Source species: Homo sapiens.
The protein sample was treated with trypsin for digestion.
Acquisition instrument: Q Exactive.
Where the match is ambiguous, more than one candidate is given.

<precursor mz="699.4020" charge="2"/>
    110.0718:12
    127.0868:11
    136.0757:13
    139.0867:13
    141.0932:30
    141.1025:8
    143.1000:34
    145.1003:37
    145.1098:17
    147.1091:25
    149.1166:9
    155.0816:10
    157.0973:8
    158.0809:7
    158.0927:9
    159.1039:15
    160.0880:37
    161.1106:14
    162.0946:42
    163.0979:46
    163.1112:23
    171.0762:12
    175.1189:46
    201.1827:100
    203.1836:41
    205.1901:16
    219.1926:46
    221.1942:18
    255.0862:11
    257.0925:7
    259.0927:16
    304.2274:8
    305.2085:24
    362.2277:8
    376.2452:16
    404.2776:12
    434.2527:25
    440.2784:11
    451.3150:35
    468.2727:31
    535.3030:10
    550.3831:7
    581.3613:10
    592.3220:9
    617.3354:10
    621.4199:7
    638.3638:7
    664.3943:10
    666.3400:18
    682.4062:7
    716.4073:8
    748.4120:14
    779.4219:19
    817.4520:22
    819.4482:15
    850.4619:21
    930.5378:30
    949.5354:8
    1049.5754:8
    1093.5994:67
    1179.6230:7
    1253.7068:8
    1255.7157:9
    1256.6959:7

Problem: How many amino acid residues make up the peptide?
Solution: Peptide length = 9 residues.

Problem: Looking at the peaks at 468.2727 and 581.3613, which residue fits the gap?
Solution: Peak-to-peak difference 113.0886; matches leucine or isoleucine (L/I), residue mass 113.0841.

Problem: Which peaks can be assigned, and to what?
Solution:
175.12,y(1)+
468.27,b(1)+
930.54,y(8)+
817.45,y(7)+
136.08,immonium Y
440.28,a(1)+
617.34,y(5)+
581.36,b(2)+
664.39,b(3)-H2O+
158.09,y(1)-NH3+
716.41,y(6)+
682.41,b(3)+

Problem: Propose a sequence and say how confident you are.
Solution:
#1 [iTRAQ8plex]-YLTVQNTVR: very strong

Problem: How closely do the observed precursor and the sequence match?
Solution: Compared with the calculated m/z (699.4063), the error amounts to -6.2 ppm.

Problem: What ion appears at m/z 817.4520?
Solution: m/z: 817.4520 | Ion: y(7)+ | Description: the last 7 residues (TVQNTVR), charge 1+